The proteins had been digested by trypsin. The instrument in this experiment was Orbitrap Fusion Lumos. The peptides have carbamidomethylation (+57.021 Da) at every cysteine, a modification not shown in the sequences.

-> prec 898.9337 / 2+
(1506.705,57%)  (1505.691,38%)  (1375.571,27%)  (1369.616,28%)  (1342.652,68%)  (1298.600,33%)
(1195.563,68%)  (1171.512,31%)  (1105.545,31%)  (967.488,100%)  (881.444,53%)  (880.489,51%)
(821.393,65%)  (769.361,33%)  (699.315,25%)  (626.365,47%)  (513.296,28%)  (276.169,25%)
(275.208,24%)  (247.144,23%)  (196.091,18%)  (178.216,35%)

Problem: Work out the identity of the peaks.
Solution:
m/z 275.208: y2
m/z 276.169: int. FK
m/z 626.365: y5
m/z 699.315: b5-NH3
m/z 967.488: y8
m/z 1171.512: b9
m/z 1195.563: y10
m/z 1342.652: y11
m/z 1375.571: b11
m/z 1505.691: y12
m/z 1506.705: y12+i

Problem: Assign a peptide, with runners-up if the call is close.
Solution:
1. KYYFNNPEDGFFKK (confidence 99%)